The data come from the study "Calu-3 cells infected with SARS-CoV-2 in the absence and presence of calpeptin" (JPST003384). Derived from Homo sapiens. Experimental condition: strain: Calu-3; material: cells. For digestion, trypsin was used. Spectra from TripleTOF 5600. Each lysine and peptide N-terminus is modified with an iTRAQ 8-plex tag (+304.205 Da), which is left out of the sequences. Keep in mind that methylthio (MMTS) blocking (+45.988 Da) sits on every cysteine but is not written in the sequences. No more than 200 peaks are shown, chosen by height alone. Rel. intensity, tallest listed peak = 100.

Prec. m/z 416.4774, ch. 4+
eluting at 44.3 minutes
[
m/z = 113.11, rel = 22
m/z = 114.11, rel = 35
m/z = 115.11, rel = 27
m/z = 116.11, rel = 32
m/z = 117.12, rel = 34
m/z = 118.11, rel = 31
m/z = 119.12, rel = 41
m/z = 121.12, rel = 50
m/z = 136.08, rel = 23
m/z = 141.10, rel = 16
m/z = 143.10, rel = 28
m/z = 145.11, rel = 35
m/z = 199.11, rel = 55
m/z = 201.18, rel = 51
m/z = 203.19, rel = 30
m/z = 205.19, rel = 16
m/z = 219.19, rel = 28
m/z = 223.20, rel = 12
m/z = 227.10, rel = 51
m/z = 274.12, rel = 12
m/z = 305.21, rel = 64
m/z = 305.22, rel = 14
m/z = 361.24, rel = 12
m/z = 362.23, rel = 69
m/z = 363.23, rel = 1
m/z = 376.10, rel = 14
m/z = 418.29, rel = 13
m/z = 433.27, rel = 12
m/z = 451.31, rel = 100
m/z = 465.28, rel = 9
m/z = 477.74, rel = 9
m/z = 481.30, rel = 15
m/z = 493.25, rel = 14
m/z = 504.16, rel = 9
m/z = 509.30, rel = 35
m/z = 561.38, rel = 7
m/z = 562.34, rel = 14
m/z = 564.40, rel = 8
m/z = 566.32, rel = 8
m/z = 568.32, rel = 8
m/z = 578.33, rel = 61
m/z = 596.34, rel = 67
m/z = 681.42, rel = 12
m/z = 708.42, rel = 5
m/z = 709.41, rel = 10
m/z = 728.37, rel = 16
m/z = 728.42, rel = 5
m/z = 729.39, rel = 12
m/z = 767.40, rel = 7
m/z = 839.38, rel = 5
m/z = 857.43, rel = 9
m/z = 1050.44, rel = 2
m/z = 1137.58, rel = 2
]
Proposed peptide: GFSIPECQK (prob. 99%)
Molecular formula: C59[13C]14H119N17[15N]2O20S2
Calculated mass: 1661.8731 Da
Bonds covered: 7 of 8
Protein match: Citrate synthase, mitochondrial (CS, O75390)
Location: 95-103
Protein's organism: Homo sapiens
Measured neutral mass: 1661.880 Da
Order not shown by the fragments: C7-Q8
Peak identities: tag reporter at 113.11, tag reporter at 114.11, tag reporter at 115.11, tag reporter at 116.11, tag reporter at 117.12, tag reporter at 118.11, tag reporter at 119.12, tag reporter at 121.12, int PE at 227.10, cleaved tag at 305.21, b1 at 362.23, b1 iso1 at 363.23, y1 at 451.31, y5++ at 477.74, a2 at 481.30, b2 at 509.30, y2-NH3 at 562.34, b3-H2O at 578.33, b3 at 596.34, a4 at 681.42, b4 at 709.41, y3 at 728.37, y4 at 857.43, y7-NH3 at 1137.58